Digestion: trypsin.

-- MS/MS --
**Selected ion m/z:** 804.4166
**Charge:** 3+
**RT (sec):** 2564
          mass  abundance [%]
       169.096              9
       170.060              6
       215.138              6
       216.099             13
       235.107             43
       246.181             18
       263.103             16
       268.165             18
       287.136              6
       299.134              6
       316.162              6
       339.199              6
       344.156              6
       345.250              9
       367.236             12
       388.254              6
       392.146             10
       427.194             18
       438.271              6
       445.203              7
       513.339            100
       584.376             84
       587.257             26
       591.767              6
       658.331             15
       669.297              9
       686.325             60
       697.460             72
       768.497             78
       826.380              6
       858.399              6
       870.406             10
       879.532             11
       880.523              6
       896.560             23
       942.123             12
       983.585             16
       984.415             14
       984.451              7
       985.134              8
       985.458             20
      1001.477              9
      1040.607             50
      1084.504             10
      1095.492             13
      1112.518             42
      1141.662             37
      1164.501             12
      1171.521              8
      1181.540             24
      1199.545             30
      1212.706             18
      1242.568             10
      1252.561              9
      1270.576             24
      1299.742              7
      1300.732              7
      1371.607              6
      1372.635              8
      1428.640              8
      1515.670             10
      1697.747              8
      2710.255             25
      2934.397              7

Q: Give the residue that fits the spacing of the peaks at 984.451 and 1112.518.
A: The interval measures 128.067 and matches glutamine (Q), residue mass 128.059.

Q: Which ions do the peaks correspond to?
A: 246.18 y2+ | 345.25 y3+ | 513.34 y5+ | 584.38 y6+ | 697.46 y7+ | 768.50 y8+ | 896.56 y9+ | 983.59 y10+ | 1040.61 y11+ | 1141.66 y12+ | 1212.71 y13+ | 1299.74 y14+ | 587.26 b4+ | 686.33 b5+ | 870.41 b7+ | 984.45 b8+ | 1112.52 b9+ | 1199.55 b10+ | 1270.58 b11+ | 1371.61 b12+ | 1428.64 b13+ | 1515.67 b14+ | 879.53 y9-NH3+ | 669.30 b5-NH3+ | 427.19 b7-NH3++ | 1095.49 b9-NH3+ | 1181.54 b10-H2O+ | 591.77 b10-NH3++ | 1252.56 b11-H2O+ | 1697.75 b16-NH3+ | 658.33 a5+ | 169.10 internal-AP | 216.10 internal-QS | 268.17 internal-PAV | 287.14 internal-QSA | 299.13 internal-PSN | 344.16 internal-GSQA | 367.24 internal-PAVV

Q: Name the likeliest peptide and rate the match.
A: WEDRVPSNQSATGSQAIAPAVVK
Confidence: 0.99

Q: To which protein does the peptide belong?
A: PPM-type phosphatase domain-containing protein (SMACR_12795, A0A8S8ZX56), residues 299 to 321.

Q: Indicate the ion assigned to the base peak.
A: m/z 513.339: y5+, the last 5 residues (PAVVK), charge 1+.

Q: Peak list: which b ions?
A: b4, b5, b7, b8, b9, b10, b11, b12, b13 and b14.